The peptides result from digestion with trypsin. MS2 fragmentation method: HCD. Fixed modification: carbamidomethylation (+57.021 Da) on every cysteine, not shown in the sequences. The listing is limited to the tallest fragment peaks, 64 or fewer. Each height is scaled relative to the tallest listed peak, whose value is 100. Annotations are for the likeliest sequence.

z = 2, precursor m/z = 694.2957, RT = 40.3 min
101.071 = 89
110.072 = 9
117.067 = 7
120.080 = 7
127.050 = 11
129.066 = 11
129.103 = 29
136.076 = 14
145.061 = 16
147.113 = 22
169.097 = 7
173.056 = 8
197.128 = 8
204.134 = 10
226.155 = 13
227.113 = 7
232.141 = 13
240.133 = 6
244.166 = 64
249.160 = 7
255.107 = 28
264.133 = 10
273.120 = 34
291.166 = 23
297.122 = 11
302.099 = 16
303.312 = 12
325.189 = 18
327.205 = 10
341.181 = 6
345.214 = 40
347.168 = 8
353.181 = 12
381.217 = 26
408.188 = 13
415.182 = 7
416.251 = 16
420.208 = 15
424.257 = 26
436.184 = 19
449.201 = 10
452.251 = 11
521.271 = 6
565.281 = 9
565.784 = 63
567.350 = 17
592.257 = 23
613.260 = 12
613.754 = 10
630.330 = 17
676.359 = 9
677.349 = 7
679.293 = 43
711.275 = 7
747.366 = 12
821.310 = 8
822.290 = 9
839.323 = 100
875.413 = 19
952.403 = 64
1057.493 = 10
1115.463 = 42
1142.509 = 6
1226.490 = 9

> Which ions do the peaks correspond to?
Q immonium 101.07
a2 117.07
b2-H2O 127.05
y1-H2O 129.10
Y immonium 136.08
b2 145.06
y1 147.11
int(GD) 173.06
y2 204.13
b3-H2O 255.11
b3 273.12
y3 291.17
int(GDE) 302.10
a4 408.19
y4 420.21
b4 436.18
y6 592.26
y11-H2O²⁺ 613.26
y11-NH3²⁺ 613.75
y7 679.29
y8-H2O 821.31
y8-NH3 822.29
y8 839.32
y9 952.40
y10 1115.46
y11-NH3 1226.49

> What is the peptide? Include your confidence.
GSQYLCSGDESGK (prob. 99%)

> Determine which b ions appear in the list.
b2, b3 and b4.

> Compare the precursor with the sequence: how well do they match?
The calculated m/z comes out at 694.2934, for an error of +3.4 ppm.

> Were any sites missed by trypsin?
Zero.